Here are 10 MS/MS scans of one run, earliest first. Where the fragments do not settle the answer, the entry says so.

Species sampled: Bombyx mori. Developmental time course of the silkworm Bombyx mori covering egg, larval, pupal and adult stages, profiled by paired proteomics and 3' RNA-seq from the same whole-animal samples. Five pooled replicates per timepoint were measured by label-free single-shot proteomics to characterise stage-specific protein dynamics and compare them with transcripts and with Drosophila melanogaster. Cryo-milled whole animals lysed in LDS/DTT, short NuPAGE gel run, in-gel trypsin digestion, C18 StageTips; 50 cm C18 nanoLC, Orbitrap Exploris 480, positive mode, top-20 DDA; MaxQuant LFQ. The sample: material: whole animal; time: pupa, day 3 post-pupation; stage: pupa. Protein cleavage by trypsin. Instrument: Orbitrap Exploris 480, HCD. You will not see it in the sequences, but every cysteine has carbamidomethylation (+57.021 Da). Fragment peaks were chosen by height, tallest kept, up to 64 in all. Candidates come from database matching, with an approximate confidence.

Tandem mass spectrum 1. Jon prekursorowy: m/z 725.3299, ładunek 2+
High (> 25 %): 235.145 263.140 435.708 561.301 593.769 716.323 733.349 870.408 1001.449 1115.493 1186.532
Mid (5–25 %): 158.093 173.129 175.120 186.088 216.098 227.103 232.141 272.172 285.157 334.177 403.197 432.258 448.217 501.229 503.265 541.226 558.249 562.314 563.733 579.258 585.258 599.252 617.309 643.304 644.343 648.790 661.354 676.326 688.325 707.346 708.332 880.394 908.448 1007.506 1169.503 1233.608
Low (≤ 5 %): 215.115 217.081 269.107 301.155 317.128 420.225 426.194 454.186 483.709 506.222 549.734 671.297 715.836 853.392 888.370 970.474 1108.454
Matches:
* YVANMHGDESIGR via the M+1 peak	90%
Ion assignments:
| m/z | ion |
|---|---|
| 158.09 | y1-NH3 |
| 175.12 | y1 |
| 186.09 | int. AN |
| 215.12 | y2-NH3 |
| 217.08 | int. ES |
| 232.14 | y2 |
| 235.15 | a2 |
| 263.14 | b2 |
| 269.11 | int. MH |
| 285.16 | int. VAN |
| 317.13 | int. ANM |
| 334.18 | b3 |
| 420.23 | a4 |
| 432.26 | y4 |
| 435.71 | y8++ |
| 448.22 | b4 |
| 454.19 | int. ANMH |
| 501.23 | y9++ |
| 549.73 | y10-NH3++ |
| 558.25 | y10++ |
| 561.30 | y5 |
| 579.26 | b5 |
| 585.26 | y11-NH3++ |
| 593.77 | y11++ |
| 643.30 | y12++ |
| 676.33 | y6 |
| 688.33 | a6 |
| 715.84 | precursor-H2O++ |
| 716.32 | b6 |
| 733.35 | y7 |
| 870.41 | y8 |
| 888.37 | b8 |
| 1001.45 | y9 |
| 1115.49 | y10 |
| 1169.50 | y11-NH3 |
| 1186.53 | y11 |

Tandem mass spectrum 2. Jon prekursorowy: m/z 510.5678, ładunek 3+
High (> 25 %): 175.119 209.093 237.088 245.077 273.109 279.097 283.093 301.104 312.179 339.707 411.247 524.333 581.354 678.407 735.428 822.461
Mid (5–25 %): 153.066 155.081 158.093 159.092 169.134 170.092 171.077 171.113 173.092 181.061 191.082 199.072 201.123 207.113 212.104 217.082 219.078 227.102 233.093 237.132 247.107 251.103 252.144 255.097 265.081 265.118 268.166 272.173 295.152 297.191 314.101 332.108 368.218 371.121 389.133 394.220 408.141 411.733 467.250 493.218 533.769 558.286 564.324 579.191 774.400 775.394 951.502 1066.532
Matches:
* (ac)-EEYDESGPGIVHR	90%
Ion assignments:
| m/z | ion |
|---|---|
| 155.08 | int. GP |
| 158.09 | y1-NH3 |
| 171.11 | int. GI |
| 175.12 | y1 |
| 199.07 | int. ES-H2O |
| 212.10 | int. GPG |
| 217.08 | int. ES |
| 245.08 | int. DE |
| 251.10 | int. YD-CO |
| 268.17 | int. PGI |
| 273.11 | a2 |
| 279.10 | int. YD |
| 283.09 | b2-H2O |
| 295.15 | y2-NH3 |
| 301.10 | b2 |
| 312.18 | y2 |
| 314.10 | int. DES-H2O |
| 332.11 | int. DES |
| 339.71 | y6++ |
| 368.22 | y7++ |
| 389.13 | int. DESG |
| 394.22 | y3-NH3 |
| 408.14 | int. EYD |
| 411.25 | y3 |
| 411.73 | y8++ |
| 467.25 | y9-H2O++ |
| 524.33 | y4 |
| 533.77 | y10++ |
| 564.32 | y5-NH3 |
| 579.19 | b4 |
| 581.35 | y5 |
| 678.41 | y6 |
| 735.43 | y7 |
| 822.46 | y8 |
| 951.50 | y9 |
| 1066.53 | y10 |

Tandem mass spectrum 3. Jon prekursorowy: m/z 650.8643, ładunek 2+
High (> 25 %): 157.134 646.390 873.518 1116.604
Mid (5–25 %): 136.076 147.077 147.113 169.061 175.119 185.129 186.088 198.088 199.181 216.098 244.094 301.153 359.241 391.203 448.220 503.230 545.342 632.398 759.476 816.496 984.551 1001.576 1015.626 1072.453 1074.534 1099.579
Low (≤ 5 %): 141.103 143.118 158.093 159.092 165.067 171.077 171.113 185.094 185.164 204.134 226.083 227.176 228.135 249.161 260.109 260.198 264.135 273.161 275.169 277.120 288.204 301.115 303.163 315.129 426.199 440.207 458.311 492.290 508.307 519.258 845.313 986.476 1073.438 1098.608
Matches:
* AIN(deam)QGGLTSVALR	99%
Ion assignments:
| m/z | ion |
|---|---|
| 143.12 | int. GL-CO |
| 157.13 | a2 |
| 158.09 | y1-NH3 |
| 171.11 | int. GL |
| 175.12 | y1 |
| 185.13 | b2 |
| 186.09 | int. QG |
| 216.10 | int. N(deam)Q-CO |
| 228.14 | int. GGL |
| 244.09 | int. N(deam)Q |
| 288.20 | y2 |
| 301.12 | int. N(deam)QG |
| 359.24 | y3 |
| 458.31 | y4 |
| 492.29 | y10-H2O++ |
| 545.34 | y5 |
| 646.39 | y6 |
| 759.48 | y7 |
| 816.50 | y8 |
| 873.52 | y9 |
| 984.55 | y10-NH3 |
| 1001.58 | y10 |
| 1099.58 | y11-NH3 |
| 1116.60 | y11 |

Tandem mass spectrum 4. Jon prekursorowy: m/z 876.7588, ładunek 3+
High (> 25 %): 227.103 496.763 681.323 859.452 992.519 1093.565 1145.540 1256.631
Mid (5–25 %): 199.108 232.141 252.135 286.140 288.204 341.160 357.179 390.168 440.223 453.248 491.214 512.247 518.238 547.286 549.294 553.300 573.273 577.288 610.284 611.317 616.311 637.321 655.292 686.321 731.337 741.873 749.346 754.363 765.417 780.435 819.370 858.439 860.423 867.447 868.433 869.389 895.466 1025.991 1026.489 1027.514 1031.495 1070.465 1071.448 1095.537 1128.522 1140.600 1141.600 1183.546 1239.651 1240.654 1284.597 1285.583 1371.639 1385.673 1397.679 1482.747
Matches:
* GPWVHPEIDNPEYTPDSNLYKR via the M+1 peak	99%
Ion assignments:
| m/z | ion |
|---|---|
| 199.11 | int. TP |
| 227.10 | int. PE |
| 341.16 | b3 |
| 390.17 | int. PEY |
| 491.21 | int. PEYT |
| 496.76 | y8++ |
| 547.29 | y9++ |
| 549.29 | a5 |
| 573.27 | b10++ |
| 577.29 | b5 |
| 686.32 | b12++ |
| 741.87 | y12++ |
| 780.44 | y6 |
| 895.47 | y7 |
| 992.52 | y8 |
| 1025.99 | y17++ |
| 1026.49 | y17++ M+1 |
| 1031.50 | b9 |
| 1093.57 | y9 |
| 1128.52 | b10-NH3 |
| 1145.54 | b10 |
| 1256.63 | y10 |
| 1371.64 | b12 |
| 1385.67 | y11 |

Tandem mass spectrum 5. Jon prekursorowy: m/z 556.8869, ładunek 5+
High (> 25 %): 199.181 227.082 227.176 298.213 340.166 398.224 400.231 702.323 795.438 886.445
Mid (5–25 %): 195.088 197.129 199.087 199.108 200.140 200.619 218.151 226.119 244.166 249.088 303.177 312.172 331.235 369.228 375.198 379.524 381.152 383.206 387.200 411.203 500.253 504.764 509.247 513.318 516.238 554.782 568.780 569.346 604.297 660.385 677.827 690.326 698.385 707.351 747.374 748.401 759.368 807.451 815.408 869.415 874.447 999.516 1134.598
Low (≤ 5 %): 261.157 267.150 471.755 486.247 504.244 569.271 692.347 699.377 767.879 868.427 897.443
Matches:
* HGADKVEVYHAFYKPTEFFIPQR via the M+1 peak	99%
Ion assignments:
| m/z | ion |
|---|---|
| 195.09 | b2 |
| 200.62 | y3++ |
| 303.18 | y2 |
| 379.52 | b10+++ |
| 381.15 | b4 |
| 383.21 | y3-NH3 |
| 400.23 | y3 |
| 500.25 | b9++ |
| 509.25 | b5 |
| 513.32 | y4 |
| 568.78 | b10++ |
| 604.30 | b11++ |
| 660.39 | y5 |
| 677.83 | b12++ |
| 707.35 | b18+++ |
| 759.37 | b13++ |
| 807.45 | y6 |
| 1134.60 | y9 |

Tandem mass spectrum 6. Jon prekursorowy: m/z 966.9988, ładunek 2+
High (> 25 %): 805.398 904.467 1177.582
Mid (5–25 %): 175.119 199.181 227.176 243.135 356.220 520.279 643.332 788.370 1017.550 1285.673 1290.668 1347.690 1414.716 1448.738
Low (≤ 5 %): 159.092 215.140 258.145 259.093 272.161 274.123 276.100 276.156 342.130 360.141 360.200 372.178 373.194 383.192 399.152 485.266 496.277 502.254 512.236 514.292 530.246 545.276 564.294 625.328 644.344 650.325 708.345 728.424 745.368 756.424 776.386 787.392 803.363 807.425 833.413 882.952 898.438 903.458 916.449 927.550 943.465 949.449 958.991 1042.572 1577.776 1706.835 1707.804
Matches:
* LLEETGICIVPGSGFGQR	99%
Ion assignments:
| m/z | ion |
|---|---|
| 175.12 | y1 |
| 199.18 | a2 |
| 215.14 | int. LE-CO |
| 227.18 | b2 |
| 243.14 | int. LE |
| 259.09 | int. EE |
| 272.16 | int. TGI |
| 274.12 | int. IC |
| 342.13 | int. EET-H2O |
| 356.22 | b3 |
| 360.14 | int. EET |
| 360.20 | y3 |
| 372.18 | int. LEE |
| 373.19 | int. CIV |
| 485.27 | b4 |
| 564.29 | y5 |
| 625.33 | b6-H2O |
| 643.33 | b6 |
| 708.35 | y7 |
| 728.42 | a7 |
| 756.42 | b7 |
| 787.39 | y8-H2O |
| 788.37 | y8-NH3 |
| 805.40 | y8 |
| 898.44 | b8-H2O |
| 904.47 | y9 |
| 916.45 | b8 |
| 1017.55 | y10 |
| 1177.58 | y11 |
| 1290.67 | y12 |
| 1347.69 | y13 |
| 1448.74 | y14 |
| 1577.78 | y15 |
| 1706.84 | y16 |

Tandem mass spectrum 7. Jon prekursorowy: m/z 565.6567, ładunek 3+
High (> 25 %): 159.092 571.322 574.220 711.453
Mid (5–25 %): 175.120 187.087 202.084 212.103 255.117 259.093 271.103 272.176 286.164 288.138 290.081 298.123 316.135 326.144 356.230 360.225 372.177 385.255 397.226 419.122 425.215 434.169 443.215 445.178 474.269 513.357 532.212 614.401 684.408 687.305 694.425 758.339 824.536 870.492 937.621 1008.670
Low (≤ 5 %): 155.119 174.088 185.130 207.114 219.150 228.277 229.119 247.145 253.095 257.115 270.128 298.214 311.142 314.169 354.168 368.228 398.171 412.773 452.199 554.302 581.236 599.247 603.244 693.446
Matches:
* (ac)-ICEEIAIIPTKPLR	90%
Ion assignments:
| m/z | ion |
|---|---|
| 175.12 | y1 |
| 185.13 | int. IA |
| 259.09 | int. EE |
| 288.14 | a2 |
| 290.08 | int. CE |
| 298.12 | b2-H2O |
| 298.21 | int. IAI |
| 316.14 | b2 |
| 354.17 | int. EEI-H2O |
| 356.23 | y6++ |
| 368.23 | y3-NH3 |
| 372.18 | int. EEI |
| 385.26 | y3 |
| 412.77 | y7++ |
| 419.12 | int. CEE |
| 443.22 | int. EEIA |
| 445.18 | b3 |
| 513.36 | y4 |
| 532.21 | int. CEEI |
| 574.22 | b4 |
| 614.40 | y5 |
| 687.31 | b5 |
| 693.45 | y6-H2O |
| 694.43 | y6-NH3 |
| 711.45 | y6 |
| 758.34 | b6 |
| 824.54 | y7 |
| 937.62 | y8 |
| 1008.67 | y9 |

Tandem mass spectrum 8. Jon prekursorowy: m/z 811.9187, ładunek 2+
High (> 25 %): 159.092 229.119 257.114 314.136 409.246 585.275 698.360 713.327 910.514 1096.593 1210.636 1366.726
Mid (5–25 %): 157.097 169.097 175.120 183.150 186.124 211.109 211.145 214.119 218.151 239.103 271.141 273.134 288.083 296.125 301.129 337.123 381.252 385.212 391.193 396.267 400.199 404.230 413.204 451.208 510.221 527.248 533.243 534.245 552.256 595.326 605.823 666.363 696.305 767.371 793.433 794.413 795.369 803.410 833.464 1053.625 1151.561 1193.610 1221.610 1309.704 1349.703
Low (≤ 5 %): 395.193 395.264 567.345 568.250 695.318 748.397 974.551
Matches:
* (ac)-DVGVNWVILGHSER	25%
Ion assignments:
| m/z | ion |
|---|---|
| 157.10 | int. VG |
| 159.09 | immonium W |
| 175.12 | y1 |
| 186.12 | int. VN-CO |
| 214.12 | int. VN |
| 229.12 | a2 |
| 239.10 | b2-H2O |
| 257.11 | b2 |
| 271.14 | int. GVN |
| 273.13 | int. NW-CO |
| 296.13 | b3-H2O |
| 301.13 | int. NW |
| 314.14 | b3 |
| 385.21 | a4 |
| 391.19 | y3 |
| 395.19 | b4-H2O |
| 400.20 | int. VNW |
| 413.20 | b4 |
| 510.22 | b5-NH3 |
| 527.25 | b5 |
| 568.25 | y5-NH3 |
| 585.28 | y5 |
| 605.82 | y10++ |
| 695.32 | b6-H2O |
| 696.31 | b6-NH3 |
| 698.36 | y6 |
| 713.33 | b6 |
| 793.43 | y7-H2O |
| 794.41 | y7-NH3 |
| 795.37 | b7-NH3 |
| 803.41 | precursor-NH3++ |
| 910.51 | y8 |
| 1096.59 | y9 |
| 1193.61 | y10-NH3 |
| 1210.64 | y10 |
| 1309.70 | y11 |
| 1349.70 | y12-NH3 |
| 1366.73 | y12 |

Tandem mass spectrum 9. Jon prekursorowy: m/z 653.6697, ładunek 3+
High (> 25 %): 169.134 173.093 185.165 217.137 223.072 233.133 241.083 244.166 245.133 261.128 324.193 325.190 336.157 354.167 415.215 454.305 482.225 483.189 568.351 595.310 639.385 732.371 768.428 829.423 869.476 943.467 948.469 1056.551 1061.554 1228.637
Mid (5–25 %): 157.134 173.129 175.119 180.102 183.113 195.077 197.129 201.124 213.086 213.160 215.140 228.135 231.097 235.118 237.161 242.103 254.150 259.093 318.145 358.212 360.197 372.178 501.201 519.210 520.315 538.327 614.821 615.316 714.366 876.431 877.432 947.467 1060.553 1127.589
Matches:
* (ac)-ESLM(ox)LVTALNPHIGYDK	80%
Ion assignments:
| m/z | ion |
|---|---|
| 231.10 | a2 |
| 241.08 | b2-H2O |
| 259.09 | b2 |
| 325.19 | int. LNP |
| 354.17 | b3-H2O |
| 360.20 | int. M(ox)LV |
| 372.18 | b3 |
| 415.22 | y7++ |
| 482.23 | y4 |
| 501.20 | b4-H2O |
| 519.21 | b4 |
| 595.31 | y5 |
| 614.82 | y11++ |
| 714.37 | y6-H2O |
| 732.37 | y6 |
| 829.42 | y7 |
| 943.47 | y8 |
| 1056.55 | y9 |
| 1127.59 | y10 |
| 1228.64 | y11 |

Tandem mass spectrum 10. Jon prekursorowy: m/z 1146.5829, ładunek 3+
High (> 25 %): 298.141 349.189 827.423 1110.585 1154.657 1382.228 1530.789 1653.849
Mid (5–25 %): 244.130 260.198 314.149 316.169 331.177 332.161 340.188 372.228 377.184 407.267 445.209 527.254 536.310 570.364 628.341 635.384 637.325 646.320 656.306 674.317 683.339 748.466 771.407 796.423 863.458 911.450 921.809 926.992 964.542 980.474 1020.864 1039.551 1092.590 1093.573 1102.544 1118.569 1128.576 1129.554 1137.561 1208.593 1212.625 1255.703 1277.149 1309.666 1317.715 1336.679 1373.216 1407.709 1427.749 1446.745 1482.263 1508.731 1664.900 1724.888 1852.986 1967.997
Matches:
* GTAFPAEPLEGGSAAIDKAPEGDYKTDLVEFLK via the M+1 peak	99%
Ion assignments:
| m/z | ion |
|---|---|
| 244.13 | int. DK |
| 260.20 | y2 |
| 298.14 | int. PAE |
| 316.17 | int. AFP |
| 340.19 | int. EPL |
| 349.19 | a4 |
| 377.18 | b4 |
| 407.27 | y3 |
| 445.21 | int. FPAE |
| 536.31 | y4 |
| 635.38 | y5 |
| 637.33 | int. PAEPLE |
| 646.32 | a7 |
| 656.31 | b7-H2O |
| 674.32 | b7 |
| 748.47 | y6 |
| 827.42 | y14++ |
| 926.99 | y16++ |
| 964.54 | y8 |
| 1212.63 | y23++ |
| 1255.70 | y10 |
| 1277.15 | y24++ |
| 1373.22 | y26-H2O++ |
| 1382.23 | y26++ |
| 1427.75 | y12 |
| 1446.75 | y27++ |
| 1482.26 | y28++ |
| 1530.79 | y29++ |
| 1653.85 | y14 |
| 1724.89 | y15 |
| 1852.99 | y16 |
| 1968.00 | y17 |